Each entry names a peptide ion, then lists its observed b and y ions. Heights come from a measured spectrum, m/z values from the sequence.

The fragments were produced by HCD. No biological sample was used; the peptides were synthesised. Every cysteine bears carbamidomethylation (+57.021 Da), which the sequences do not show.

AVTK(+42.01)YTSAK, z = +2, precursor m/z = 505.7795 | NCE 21
Mz 147.1128 rel 6 ann y1 / Mz 171.1128 rel 39 ann b2 / Mz 218.1499 rel 4 ann y2 / Mz 272.1605 rel 12 ann b3 /
Mz 305.1819 rel 11 ann y3 / Mz 406.2296 rel 10 ann y4 / Mz 420.7267 rel 100 ann y7(2+) / Mz 442.2660 rel 3 ann b4 /
Mz 470.2609 rel 11 ann y8(2+) / Mz 569.2930 rel 27 ann y5 / Mz 605.3293 rel 4 ann b5 / Mz 706.3770 rel 4 ann b6 /
Mz 739.3985 rel 18 ann y6 / Mz 840.4462 rel 99 ann y7

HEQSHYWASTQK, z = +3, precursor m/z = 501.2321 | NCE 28
Mz 147.1128 rel 30 ann y1 / Mz 267.1088 rel 19 ann b2 / Mz 275.1714 rel 7 ann y2 / Mz 310.1328 rel 100 ann b5(2+) /
Mz 360.6874 rel 2 ann y6(2+) / Mz 376.2191 rel 8 ann y3 / Mz 391.6645 rel 62 ann b6(2+) / Mz 395.1674 rel 4 ann b3 /
Mz 442.2191 rel 16 ann y7(2+) / Mz 463.2511 rel 28 ann y4 / Mz 482.1994 rel 18 ann b4 / Mz 484.7041 rel 39 ann b7(2+) /
Mz 510.7485 rel 7 ann y8(2+) / Mz 520.2227 rel 66 ann b8(2+) / Mz 534.2882 rel 83 ann y5 / Mz 554.2645 rel 5 ann y9(2+) /
Mz 563.7387 rel 22 ann b9(2+) / Mz 614.2625 rel 10 ann b10(2+) / Mz 618.2938 rel 7 ann y10(2+) / Mz 619.2583 rel 75 ann b5 /
Mz 678.2918 rel 11 ann b11(2+) / Mz 682.8151 rel 32 ann y11(2+) / Mz 720.3675 rel 97 ann y6 / Mz 782.3217 rel 30 ann b6 /
Mz 883.4308 rel 43 ann y7 / Mz 968.4009 rel 4 ann b7 / Mz 1039.4381 rel 6 ann b8 / Mz 1107.5217 rel 2 ann y9

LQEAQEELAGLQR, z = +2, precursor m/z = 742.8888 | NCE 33
Mz 175.1190 rel 30 ann y1 / Mz 242.1499 rel 100 ann b2 / Mz 303.1775 rel 17 ann y2 / Mz 371.1925 rel 41 ann b3 /
Mz 416.2616 rel 9 ann y3 / Mz 442.2296 rel 14 ann b4 / Mz 458.2484 rel 3 ann y8(2+) / Mz 473.2831 rel 61 ann y4 /
Mz 544.3202 rel 59 ann y5 / Mz 570.2882 rel 3 ann b5 / Mz 657.4042 rel 44 ann y6 / Mz 686.3468 rel 1 ann y12(2+) /
Mz 699.3308 rel 4 ann b6 / Mz 786.4468 rel 52 ann y7 / Mz 828.3734 rel 4 ann b7 / Mz 915.4894 rel 66 ann y8 /
Mz 941.4575 rel 2 ann b8 / Mz 1043.5480 rel 54 ann y9 / Mz 1114.5851 rel 61 ann y10 / Mz 1243.6277 rel 96 ann y11 /
Mz 1371.6863 rel 1 ann y12

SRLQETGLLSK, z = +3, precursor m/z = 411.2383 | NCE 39
Mz 147.1128 rel 52 ann y1 / Mz 234.1448 rel 100 ann y2 / Mz 244.1404 rel 62 ann b2 / Mz 347.2289 rel 47 ann y3 /
Mz 357.2245 rel 40 ann b3 / Mz 460.3130 rel 9 ann y4 / Mz 485.2831 rel 61 ann b4 / Mz 517.3344 rel 32 ann y5 /
Mz 614.3256 rel 27 ann b5 / Mz 618.3821 rel 13 ann y6 / Mz 772.3948 rel 8 ann b7

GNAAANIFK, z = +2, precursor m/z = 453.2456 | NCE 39
Mz 147.1128 rel 34 ann y1 / Mz 172.0717 rel 100 ann b2 / Mz 243.1088 rel 21 ann b3 / Mz 261.1577 rel 3 ann y4(2+) /
Mz 294.1812 rel 81 ann y2 / Mz 407.2653 rel 15 ann y3 / Mz 521.3082 rel 12 ann y4 / Mz 592.3453 rel 33 ann y5 /
Mz 663.3824 rel 15 ann y6 / Mz 734.4196 rel 7 ann y7

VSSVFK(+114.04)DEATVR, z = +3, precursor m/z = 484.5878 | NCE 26
Mz 175.1190 rel 10 ann y1 / Mz 187.1077 rel 39 ann b2 / Mz 274.1397 rel 7 ann b3 / Mz 274.1874 rel 6 ann y2 /
Mz 345.6745 rel 1 ann y6(2+) / Mz 373.2082 rel 3 ann b4 / Mz 375.2350 rel 25 ann y3 / Mz 439.2243 rel 1 ann b7(2+) /
Mz 446.2722 rel 35 ann y4 / Mz 466.7434 rel 25 ann y7(2+) / Mz 520.2766 rel 2 ann b5 / Mz 540.2776 rel 100 ann y8(2+) /
Mz 575.3148 rel 21 ann y5 / Mz 589.8118 rel 23 ann y9(2+) / Mz 633.3279 rel 62 ann y10(2+) / Mz 639.3223 rel 1 ann b11(2+) /
Mz 676.8439 rel 84 ann y11(2+) / Mz 690.3417 rel 50 ann y6 / Mz 762.4145 rel 1 ann b6 / Mz 877.4414 rel 1 ann b7 /
Mz 932.4796 rel 16 ann y7 / Mz 1079.5480 rel 15 ann y8 / Mz 1178.5688 rel 2 ann b10

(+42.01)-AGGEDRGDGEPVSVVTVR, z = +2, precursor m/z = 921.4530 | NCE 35
Mz 171.0764 rel 11 ann b2 / Mz 175.1190 rel 89 ann y1 / Mz 228.0979 rel 20 ann b3 / Mz 274.1874 rel 14 ann y2 /
Mz 357.1405 rel 7 ann b4 / Mz 375.2350 rel 23 ann y3 / Mz 472.1674 rel 2 ann b5 / Mz 474.3035 rel 19 ann y4 /
Mz 493.6941 rel 5 ann b10(2+) / Mz 542.2205 rel 8 ann b11(2+) / Mz 573.3719 rel 8 ann y5 / Mz 591.7547 rel 4 ann b12(2+) /
Mz 628.2686 rel 20 ann b6 / Mz 635.2708 rel 5 ann b13(2+) / Mz 660.4039 rel 22 ann y6 / Mz 685.2900 rel 4 ann b7 /
Mz 685.8730 rel 92 ann y13(2+) / Mz 743.3864 rel 42 ann y14(2+) / Mz 759.4723 rel 4 ann y7 / Mz 784.8630 rel 1 ann b16(2+) /
Mz 800.3170 rel 93 ann b8 / Mz 836.4185 rel 2 ann y16(2+) / Mz 856.5251 rel 100 ann y8 / Mz 864.9292 rel 6 ann y17(2+) /
Mz 985.5677 rel 6 ann y9 / Mz 986.3810 rel 89 ann b10 / Mz 1042.5891 rel 76 ann y10 / Mz 1083.4337 rel 1 ann b11 /
Mz 1157.6161 rel 8 ann y11 / Mz 1182.5022 rel 12 ann b12 / Mz 1214.6376 rel 28 ann y12 / Mz 1269.5342 rel 12 ann b13 /
Mz 1368.6027 rel 11 ann b14 / Mz 1467.6710 rel 6 ann b15 / Mz 1568.7188 rel 3 ann b16 / Mz 1667.7871 rel 3 ann b17